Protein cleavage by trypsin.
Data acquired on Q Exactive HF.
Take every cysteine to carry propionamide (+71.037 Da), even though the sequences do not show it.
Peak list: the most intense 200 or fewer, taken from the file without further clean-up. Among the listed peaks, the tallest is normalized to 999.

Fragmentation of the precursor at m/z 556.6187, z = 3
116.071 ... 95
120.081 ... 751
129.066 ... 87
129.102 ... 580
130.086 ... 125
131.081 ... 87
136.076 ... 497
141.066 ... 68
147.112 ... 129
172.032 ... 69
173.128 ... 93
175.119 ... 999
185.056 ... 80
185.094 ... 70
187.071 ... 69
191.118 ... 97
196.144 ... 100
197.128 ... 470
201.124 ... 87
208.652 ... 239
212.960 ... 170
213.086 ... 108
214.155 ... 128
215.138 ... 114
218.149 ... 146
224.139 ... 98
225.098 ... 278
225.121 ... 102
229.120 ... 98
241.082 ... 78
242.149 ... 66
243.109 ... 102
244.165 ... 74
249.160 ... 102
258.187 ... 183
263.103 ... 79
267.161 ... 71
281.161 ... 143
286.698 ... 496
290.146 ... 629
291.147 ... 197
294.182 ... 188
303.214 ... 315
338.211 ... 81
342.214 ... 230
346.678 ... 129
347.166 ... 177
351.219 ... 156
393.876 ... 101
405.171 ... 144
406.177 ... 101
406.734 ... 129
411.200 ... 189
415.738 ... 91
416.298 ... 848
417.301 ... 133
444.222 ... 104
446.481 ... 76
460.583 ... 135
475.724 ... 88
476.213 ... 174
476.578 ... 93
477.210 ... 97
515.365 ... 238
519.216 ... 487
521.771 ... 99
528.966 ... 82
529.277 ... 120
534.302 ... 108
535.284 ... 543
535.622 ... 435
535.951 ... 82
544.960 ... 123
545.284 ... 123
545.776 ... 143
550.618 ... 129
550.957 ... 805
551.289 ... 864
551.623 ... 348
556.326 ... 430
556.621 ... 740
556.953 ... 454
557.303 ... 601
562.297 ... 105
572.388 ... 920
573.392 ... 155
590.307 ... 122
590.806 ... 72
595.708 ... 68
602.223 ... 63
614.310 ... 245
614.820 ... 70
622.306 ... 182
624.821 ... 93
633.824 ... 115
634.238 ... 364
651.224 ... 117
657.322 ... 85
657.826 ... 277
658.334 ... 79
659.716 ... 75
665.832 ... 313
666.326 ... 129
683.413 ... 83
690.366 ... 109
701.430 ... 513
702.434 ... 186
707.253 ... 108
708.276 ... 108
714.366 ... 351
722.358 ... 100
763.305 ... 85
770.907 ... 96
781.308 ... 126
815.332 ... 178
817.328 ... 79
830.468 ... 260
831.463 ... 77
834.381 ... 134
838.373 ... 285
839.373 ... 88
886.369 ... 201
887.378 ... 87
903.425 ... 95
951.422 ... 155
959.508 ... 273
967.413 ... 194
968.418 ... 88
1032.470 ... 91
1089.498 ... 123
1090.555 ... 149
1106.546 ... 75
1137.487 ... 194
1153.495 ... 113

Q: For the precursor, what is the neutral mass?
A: 1666.834 Da, which is the difference m/z − 1.00728 multiplied by 3.

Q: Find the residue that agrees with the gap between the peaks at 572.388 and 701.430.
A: Measured gap 129.042 versus residue mass 129.043: a match to glutamate (E).

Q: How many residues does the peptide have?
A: Its length is 14 residues.

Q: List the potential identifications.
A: (pyro)-QLLSHM(ox)EEEGVIKR
Probability correct: 99%

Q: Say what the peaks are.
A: 175.119 (y1 +R) | 303.214 (y2 +K) | 416.298 (y3 +I) | 208.652 (y3^2) | 515.365 (y4 +V) | 258.187 (y4^2) | 572.388 (y5 +G) | 286.698 (y5^2) | 701.430 (y6 +E) | 351.219 (y6^2) | 830.468 (y7 +E) | 415.738 (y7^2) | 959.508 (y8 +E) | 1106.546 (y9 +M(ox)) | 622.306 (y10^2 +H) | 665.832 (y11^2 +S) | 722.358 (y12^2 +L) | 225.121 (b2 +(pyro)-QL) | 338.211 (b3 +L) | 562.297 (b5 +SH) | 838.373 (b7 +M(ox)E) | 967.413 (b8 +E) | 1153.495 (b10 +EG) | 683.413 (y6-18) | 342.214 (y6-18^2) | 406.734 (y7-18^2) | 590.307 (y10-64^2) | 633.824 (y11-64^2) | 690.366 (y12-64^2) | 903.425 (b8-64) | 197.128 (a2) | 534.302 (a5) | 535.284 (parent-64^3) | 550.618 (parent-18^3) | 556.621 (parent^3) | 417.301 (y3 M+1) | 535.622 (parent-64^3 M+1) | 556.953 (parent^3 M+1) | 573.392 (y5 M+1) | 590.806 (y10-64^2 M+1) | 702.434 (y6 M+1) | 839.373 (b7 M+1) | 968.418 (b8 M+1)
Probable second peptide in the scan: TGEHDFGAAFDGDGDR, 3+, precursor 556.23. Ions: 290.146 (y2) | 347.166 (y3) | 519.216 (y5) | 634.238 (y6) | 781.308 (y7) | 815.332 (b8) | 886.369 (b9)